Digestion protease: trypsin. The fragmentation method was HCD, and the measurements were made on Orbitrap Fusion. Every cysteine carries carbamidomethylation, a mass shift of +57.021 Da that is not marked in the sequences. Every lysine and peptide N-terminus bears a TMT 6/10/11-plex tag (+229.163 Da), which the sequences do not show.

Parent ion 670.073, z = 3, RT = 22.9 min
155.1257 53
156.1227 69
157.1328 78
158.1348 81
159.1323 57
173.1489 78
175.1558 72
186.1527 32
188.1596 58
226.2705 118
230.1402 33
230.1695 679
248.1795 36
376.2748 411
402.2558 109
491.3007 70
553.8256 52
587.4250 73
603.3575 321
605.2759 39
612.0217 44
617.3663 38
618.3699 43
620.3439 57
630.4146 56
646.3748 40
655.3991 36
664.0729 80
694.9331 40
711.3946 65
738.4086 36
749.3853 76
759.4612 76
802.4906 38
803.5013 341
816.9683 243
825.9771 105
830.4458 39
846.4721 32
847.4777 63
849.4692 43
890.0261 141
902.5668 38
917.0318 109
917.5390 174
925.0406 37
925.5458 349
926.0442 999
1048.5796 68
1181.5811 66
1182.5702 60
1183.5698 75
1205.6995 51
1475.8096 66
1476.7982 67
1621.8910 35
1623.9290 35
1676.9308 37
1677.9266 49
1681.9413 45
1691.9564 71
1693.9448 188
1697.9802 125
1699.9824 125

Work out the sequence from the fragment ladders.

Precursor at m/z 670.073 and 3+, hence neutral mass 2007.197 Da.

y series from the C-terminal end, starting value H2O + H+ (19.018):
y1 376.2748: +357.2570 = K(+229.16)
y2 491.3007: +115.0259 = D
y3 620.3439: +129.0432 = E
y4 749.3853: +129.0414 = E
y6 1205.6995: +456.3142 = a gap (could be K(+229.16) + V, in either order)
Between the last y ion and the whole peptide (MH+): 802.50 = a gap, not read here

b series read N-terminus first; origin at a proton (1.007):
b1 587.4250: +586.4177 = K(+229.16) with the terminal +229.16
b3 803.5013: +216.0763 = a gap (could be D + T, or E + S, in either order)
b4 902.5668: +99.0655 = V

From b 902.5668, y 749.3853 and the neutral mass: 357.26 = K(+229.16)

Together the steps give K[216.0763]VKEEDK, with each open stretch written as its mass.

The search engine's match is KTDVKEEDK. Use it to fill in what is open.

216.0763: TD, 216.075 by calculation
Total: 2007.202 Da calculated, 2007.197 Da from the precursor.

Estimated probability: 0.99
Peak annotations: cleaved tag at 230.1695; y1 at 376.2748; b3 at 803.5013; y6^2+ at 603.3575; b8^2+ at 816.9683; b3^2+ at 402.2558; precursor-H2O^3+ at 664.0729; y4 at 749.3853; b7^2+ at 759.4612; b1 at 587.4250; y2 at 491.3007; y8^2+ at 711.3946; y3 at 620.3439; b5^2+ at 630.4146; y5^2+ at 553.8256; y6 at 1205.6995; b6^2+ at 694.9331; b4 at 902.5668